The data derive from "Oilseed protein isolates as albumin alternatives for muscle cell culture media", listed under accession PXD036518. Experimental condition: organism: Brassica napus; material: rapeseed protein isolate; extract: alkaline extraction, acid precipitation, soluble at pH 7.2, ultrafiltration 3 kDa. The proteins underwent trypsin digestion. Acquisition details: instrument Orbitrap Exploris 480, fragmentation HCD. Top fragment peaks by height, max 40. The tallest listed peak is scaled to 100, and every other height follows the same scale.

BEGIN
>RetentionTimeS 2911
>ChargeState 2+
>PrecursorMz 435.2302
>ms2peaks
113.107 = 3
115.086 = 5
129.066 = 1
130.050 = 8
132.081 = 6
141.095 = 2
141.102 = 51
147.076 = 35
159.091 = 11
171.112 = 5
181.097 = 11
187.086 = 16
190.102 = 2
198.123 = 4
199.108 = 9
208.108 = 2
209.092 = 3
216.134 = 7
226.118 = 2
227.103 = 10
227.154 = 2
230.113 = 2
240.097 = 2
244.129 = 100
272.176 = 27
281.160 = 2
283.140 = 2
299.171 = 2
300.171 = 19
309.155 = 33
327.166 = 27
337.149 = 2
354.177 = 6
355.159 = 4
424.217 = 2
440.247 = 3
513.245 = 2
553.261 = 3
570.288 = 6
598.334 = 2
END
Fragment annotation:
y2 244.129
y1 147.076
internal PTQ-18 309.155
internal PTQ 327.166
a2 272.176
b2 300.171
internal PT-18 181.097
Imm-W 159.091
y2-17 227.103
internal PT 199.108
y1-17 130.050
y3-18 354.177
y5 570.288
internal PT-28 171.112
y3-17 355.159
y5-17 553.261
internal WPTQ 513.245
y2-18 226.118
internal PTQP 424.217
internal TQ 230.113
y1-18 129.066
ID: LWPTQPQ 90%
Molecular formula: C41H60N10O11; Mass error: +1.8 ppm; Matched intensity: 73%; Bonds covered: 3 of 6; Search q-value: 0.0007; Cleavage: one end was not made by the enzyme; Order taken from the database: L1-W2, P3-Q5